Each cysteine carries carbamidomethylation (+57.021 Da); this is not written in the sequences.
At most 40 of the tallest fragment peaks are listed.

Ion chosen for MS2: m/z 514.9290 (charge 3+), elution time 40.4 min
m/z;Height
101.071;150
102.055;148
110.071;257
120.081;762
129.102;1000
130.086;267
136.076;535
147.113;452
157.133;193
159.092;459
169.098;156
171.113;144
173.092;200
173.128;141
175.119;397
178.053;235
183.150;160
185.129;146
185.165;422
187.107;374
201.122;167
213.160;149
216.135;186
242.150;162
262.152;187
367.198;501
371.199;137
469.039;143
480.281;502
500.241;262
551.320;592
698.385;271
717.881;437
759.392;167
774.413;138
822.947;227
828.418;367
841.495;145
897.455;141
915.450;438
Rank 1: SKLCQNNFALGYK (confident, 99%)
Modified residues: only the fixed ones | Molecular formula: C68H107N19O20S | Calculated monoisotopic mass: 1541.7660 Da | Matched intensity: 45% | Bonds covered: 6 of 12 | Measured neutral mass: 1541.765 Da | Order taken from the database: S1-K2, L3-N7, G11-Y12
Marked peaks:
147.113	y1
367.198	y3
480.281	y4
551.320	y5
698.385	y6
216.135	b2
129.102	y1-H2O
130.086	y1-NH3
242.150	ALG internal
101.071	immonium Q
120.081	immonium F
136.076	immonium Y

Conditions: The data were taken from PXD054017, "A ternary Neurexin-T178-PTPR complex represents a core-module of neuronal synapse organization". The study's record names Mus musculus and Rattus norvegicus. Digestion enzyme: trypsin.